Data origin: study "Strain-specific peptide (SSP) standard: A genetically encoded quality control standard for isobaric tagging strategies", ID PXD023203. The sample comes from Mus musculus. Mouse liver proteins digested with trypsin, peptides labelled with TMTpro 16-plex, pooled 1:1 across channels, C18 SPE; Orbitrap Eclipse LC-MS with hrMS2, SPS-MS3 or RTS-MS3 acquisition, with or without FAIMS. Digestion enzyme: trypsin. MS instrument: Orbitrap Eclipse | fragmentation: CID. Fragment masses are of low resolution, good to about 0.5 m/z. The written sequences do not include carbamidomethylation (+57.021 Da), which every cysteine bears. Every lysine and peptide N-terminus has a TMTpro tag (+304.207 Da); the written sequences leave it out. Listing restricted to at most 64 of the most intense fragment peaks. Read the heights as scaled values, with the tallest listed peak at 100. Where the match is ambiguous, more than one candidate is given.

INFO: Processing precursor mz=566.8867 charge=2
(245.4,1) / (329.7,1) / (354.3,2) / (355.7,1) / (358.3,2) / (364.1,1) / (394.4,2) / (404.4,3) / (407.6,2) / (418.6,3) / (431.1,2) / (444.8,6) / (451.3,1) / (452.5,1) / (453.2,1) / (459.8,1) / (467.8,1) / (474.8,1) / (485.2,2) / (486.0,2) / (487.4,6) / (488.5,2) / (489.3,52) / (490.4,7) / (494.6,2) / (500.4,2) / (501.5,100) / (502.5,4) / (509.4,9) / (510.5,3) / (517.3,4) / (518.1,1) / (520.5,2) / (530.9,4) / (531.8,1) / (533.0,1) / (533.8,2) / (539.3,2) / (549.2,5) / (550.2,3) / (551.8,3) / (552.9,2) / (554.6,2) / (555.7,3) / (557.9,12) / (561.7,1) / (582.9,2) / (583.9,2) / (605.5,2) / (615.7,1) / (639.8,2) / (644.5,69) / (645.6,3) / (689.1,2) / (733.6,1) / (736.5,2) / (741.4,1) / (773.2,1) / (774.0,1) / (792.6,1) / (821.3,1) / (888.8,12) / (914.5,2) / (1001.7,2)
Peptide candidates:
1) ILIPFLL (moderate)
2) LLLPFLL (very low)
3) IIIPFLL (very low)
4) LLIPFLL (very low)
Marked peaks, taking the likeliest candidate: y4 = 489.3, y4 M+1 = 490.4, prec-H2O²⁺ = 557.9, b3 = 644.5, b3 M+1 = 645.6, b5 = 888.8